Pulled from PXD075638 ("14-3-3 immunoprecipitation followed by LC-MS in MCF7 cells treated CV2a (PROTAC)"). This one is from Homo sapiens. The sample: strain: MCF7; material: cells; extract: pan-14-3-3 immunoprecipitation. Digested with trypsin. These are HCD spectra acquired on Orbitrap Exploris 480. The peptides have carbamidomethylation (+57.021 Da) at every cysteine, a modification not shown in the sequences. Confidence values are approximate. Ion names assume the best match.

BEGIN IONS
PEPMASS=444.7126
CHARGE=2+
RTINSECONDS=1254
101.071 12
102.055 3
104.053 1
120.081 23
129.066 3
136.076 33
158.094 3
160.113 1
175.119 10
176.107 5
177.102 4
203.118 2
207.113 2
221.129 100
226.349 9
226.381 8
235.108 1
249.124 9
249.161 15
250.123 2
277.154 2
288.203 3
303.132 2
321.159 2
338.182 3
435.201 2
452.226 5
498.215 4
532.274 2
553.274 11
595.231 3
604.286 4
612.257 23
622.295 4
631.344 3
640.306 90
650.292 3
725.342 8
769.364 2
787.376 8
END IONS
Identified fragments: 175.119 is y1 +R, 338.182 is y2 +Y, 452.226 is y3 +N, 553.274 is y4 +T, 640.306 is y5 +S, 787.376 is y6 +F, 249.124 is b2 +TF, 158.094 is y1-NH3, 321.159 is y2-NH3, 435.201 is y3-NH3, 622.295 is y5-H2O, 769.364 is y6-H2O, 221.129 is a2, 207.113 is FS-CO internal, 235.108 is FS internal, 303.132 is STN internal, 120.081 is F immonium, 136.076 is Y immonium
Assignment: TFSTNYR
Assignment confidence: 99%
Precursor error: -3.5 ppm
Matched intensity: 72%
Bond coverage: 6 of 6
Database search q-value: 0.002
Order not fixed by the main ion series: none